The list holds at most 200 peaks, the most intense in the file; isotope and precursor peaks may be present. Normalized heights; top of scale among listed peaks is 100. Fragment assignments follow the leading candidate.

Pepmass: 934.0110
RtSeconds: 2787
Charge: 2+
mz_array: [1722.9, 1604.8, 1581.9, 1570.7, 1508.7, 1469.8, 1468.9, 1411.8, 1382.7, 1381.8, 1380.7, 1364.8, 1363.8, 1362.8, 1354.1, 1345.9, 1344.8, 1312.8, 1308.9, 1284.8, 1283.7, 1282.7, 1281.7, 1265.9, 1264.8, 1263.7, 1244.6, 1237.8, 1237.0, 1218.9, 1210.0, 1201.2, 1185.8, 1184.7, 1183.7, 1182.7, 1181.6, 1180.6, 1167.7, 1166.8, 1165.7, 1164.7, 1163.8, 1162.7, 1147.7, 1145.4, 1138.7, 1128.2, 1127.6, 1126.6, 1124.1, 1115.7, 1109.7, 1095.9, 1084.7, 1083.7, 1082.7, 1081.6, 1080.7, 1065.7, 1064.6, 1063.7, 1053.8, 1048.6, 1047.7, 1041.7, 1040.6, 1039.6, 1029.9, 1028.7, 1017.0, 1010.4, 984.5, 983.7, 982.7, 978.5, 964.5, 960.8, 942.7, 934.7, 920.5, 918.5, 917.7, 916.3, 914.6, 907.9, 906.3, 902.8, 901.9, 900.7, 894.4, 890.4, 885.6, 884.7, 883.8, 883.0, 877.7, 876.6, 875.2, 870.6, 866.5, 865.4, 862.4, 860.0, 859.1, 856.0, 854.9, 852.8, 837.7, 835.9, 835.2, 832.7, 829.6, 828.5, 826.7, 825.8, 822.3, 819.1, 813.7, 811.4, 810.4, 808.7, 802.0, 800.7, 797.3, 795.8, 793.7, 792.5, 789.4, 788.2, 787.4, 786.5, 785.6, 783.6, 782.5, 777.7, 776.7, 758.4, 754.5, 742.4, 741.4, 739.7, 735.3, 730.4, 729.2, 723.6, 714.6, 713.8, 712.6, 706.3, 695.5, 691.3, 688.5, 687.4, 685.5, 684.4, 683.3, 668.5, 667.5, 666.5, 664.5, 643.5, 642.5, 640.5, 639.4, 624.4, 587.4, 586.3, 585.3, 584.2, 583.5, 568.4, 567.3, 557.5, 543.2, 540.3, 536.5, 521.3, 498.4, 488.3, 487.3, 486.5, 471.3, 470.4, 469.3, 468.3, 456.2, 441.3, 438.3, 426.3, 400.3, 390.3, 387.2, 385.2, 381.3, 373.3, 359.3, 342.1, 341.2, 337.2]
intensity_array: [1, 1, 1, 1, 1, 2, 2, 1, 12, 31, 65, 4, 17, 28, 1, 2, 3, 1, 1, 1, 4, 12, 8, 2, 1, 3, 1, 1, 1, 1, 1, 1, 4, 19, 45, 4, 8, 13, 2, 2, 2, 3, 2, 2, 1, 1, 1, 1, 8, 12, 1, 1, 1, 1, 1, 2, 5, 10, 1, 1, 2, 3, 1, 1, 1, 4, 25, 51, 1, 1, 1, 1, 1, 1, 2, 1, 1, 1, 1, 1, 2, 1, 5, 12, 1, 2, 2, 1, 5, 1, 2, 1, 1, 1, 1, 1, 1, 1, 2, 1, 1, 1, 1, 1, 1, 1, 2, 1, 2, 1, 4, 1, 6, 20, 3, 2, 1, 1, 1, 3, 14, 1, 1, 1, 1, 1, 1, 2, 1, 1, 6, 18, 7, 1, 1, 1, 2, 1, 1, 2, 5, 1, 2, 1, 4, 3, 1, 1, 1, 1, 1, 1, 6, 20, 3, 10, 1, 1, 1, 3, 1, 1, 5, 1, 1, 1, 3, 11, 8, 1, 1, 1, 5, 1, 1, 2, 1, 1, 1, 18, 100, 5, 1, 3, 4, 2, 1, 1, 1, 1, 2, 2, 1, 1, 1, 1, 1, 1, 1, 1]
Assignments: 469.3 [y4-H2O], 487.3 [y4], 488.3 [y4 M+1], 567.3 [b6-H2O], 585.3 [b6], 586.3 [y5], 587.4 [y5 M+1], 666.5 [b7-H2O], 667.5 [b7-H2O M+1], 684.4 [b7], 685.5 [b7 M+1], 687.4 [y6], 688.5 [y6 M+1], 741.4 [b8], 742.4 [b8 M+1], 785.6 [y16^2], 786.5 [y7], 787.4 [y7 M+1], 810.4 [b9-H2O], 811.4 [b9-H2O M+1], 828.5 [b9], 829.6 [b9 M+1], 835.2 [y17^2], 982.7 [b11], 983.7 [b11 M+1], 1039.6 [y10], 1040.6 [y10 M+1], 1063.7 [b12-H2O], 1064.6 [b12-H2O M+1], 1081.6 [b12], 1082.7 [b12 M+1], 1126.6 [y11], 1127.6 [y11 M+1], 1162.7 [b13-H2O], 1180.6 [b13], 1181.6 [b13 M+1], 1183.7 [y12], 1184.7 [y12 M+1], 1263.7 [b14-H2O], 1264.8 [b14-H2O M+1], 1281.7 [b14], 1282.7 [y13], 1283.7 [y13 M+1], 1362.8 [b15-H2O], 1363.8 [b15-H2O M+1], 1380.7 [b15], 1381.8 [b15 M+1], 1468.9 [y15], 1469.8 [y15 M+1]
Best match: VVVTGEVGSPGVVTVPNEK (confidence 99%)
Modified residues: none
Chemical formula: C82H139N21O28
Error: -1.3 ppm
Backbone bonds with an ion: 12 of 18
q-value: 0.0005

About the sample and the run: Digestion: trypsin. Recorded with CID fragmentation (instrument: LTQ Orbitrap Velos). Fragment tolerance: 0.5 m/z.